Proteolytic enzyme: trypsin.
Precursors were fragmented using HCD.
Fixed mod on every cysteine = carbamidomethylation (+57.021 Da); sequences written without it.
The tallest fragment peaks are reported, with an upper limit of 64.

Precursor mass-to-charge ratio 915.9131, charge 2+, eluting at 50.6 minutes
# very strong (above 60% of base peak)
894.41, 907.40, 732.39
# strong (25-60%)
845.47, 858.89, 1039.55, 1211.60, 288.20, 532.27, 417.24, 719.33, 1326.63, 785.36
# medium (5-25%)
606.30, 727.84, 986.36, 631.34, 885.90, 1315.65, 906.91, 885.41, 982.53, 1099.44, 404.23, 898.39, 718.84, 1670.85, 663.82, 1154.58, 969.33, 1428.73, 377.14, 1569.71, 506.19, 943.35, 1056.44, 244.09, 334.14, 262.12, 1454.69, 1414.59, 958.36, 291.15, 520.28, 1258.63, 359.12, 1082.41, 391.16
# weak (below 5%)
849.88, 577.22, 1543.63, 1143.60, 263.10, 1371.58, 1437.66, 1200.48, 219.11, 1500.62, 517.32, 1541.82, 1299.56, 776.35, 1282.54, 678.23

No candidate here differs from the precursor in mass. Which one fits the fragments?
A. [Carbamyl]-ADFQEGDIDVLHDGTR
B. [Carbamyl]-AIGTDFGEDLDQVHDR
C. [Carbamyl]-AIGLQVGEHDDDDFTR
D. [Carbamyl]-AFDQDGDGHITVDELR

(D)

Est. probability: 99%
Identified fragments:
  288.20 y2
  417.24 y3
  532.27 y4
  631.34 y5
  732.39 y6
  845.47 y7
  982.53 y8
  1039.55 y9
  520.28 y9^2
  1154.58 y10
  1211.60 y11
  606.30 y11^2
  1326.63 y12
  663.82 y12^2
  1454.69 y13
  727.84 y13^2
  1569.71 y14
  785.36 y14^2
  858.89 y15^2
  262.12 b2
  377.14 b3
  986.36 b9
  1099.44 b10
  1200.48 b11
  1299.56 b12
  1414.59 b13
  1543.63 b14
  1437.66 y13-NH3
  718.84 y13-H2O^2
  719.33 y13-NH3^2
  776.35 y14-H2O^2
  849.88 y15-H2O^2
  969.33 b9-NH3
  1082.41 b10-NH3
  1282.54 b12-NH3
  958.36 a9
  906.91 prec-H2O^2
  907.40 prec-NH3^2
  244.09 int(DQ)
  263.10 int(FD)
  359.12 int(DQD)
  391.16 int(FDQ)
  506.19 int(FDQD)